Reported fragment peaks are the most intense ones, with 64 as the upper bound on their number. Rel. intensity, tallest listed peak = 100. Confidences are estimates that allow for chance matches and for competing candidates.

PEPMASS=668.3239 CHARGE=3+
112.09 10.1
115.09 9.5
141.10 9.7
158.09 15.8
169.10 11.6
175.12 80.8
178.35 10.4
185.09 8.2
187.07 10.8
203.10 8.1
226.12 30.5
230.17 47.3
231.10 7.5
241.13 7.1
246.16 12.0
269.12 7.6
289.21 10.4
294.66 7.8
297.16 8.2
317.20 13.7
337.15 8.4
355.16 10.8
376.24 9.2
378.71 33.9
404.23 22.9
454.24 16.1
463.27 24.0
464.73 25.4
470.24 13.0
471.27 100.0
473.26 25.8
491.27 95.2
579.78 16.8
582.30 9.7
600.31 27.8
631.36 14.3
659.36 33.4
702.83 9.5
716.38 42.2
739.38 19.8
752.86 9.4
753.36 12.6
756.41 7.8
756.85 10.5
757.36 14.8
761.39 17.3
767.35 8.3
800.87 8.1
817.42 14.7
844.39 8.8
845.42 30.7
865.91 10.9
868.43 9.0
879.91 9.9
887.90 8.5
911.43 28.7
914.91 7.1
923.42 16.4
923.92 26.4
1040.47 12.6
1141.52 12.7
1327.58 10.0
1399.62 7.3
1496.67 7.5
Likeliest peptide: [+229.1629]-SSSPAGETEGDREPQAR (confidence 99%)
Formula: C77[13C]4H132N25[15N]O33 | Theoretical neutral mass: 2001.9555 Da | Error: -2.8 ppm | Intensity explained: 81% | Source protein: Death-inducer obliterator 1 (DIDO1, Q9BTC0) | Location: 1712-1728 | Taxon: Homo sapiens | Neutral mass: 2001.950 Da
Fragment annotation: 471.27 y(4), 491.27 b(3), 175.12 y(1), 230.17 cleaved tag, 716.38 b(6), 378.71 y(6)++, 659.36 b(5), 845.42 b(7), 226.12 internal PQ, 911.43 y(8)-NH3, 600.31 y(5), 473.26 b(3)-H2O, 464.73 y(8)++, 463.27 a(3), 404.23 b(2), 739.38 y(6)-NH3, 579.78 y(10)++, 454.24 y(4)-NH3, 158.09 y(1)-NH3, 757.36 y(14)++ isotope, 817.42 a(7), 631.36 a(5), 317.20 b(1), 1141.52 y(10)-NH3, 1040.47 y(9)-NH3, 246.16 y(2), 169.10 internal PA, 355.16 internal EPQ, 187.07 internal GE, 756.85 y(14)++, 289.21 a(1), 112.09 immonium R-NH3, 1327.58 y(12)-NH3, 582.30 y(5)-H2O, 141.10 internal PA-CO, 376.24 a(2), 337.15 internal EPQ-H2O, 185.09 internal SP, 297.16 internal PQA, 203.10 internal ET-CO, 756.41 y(6), 231.10 internal ET

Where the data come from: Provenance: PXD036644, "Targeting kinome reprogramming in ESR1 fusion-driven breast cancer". Organisms in this study: Homo sapiens and Mus musculus. Experimental condition: material: patient-derived xenograft tumor; clinical group: ER-positive breast cancer; fraction: 04. The enzyme used for digestion was trypsin. Instrument: LTQ Orbitrap; fragmentation: HCD.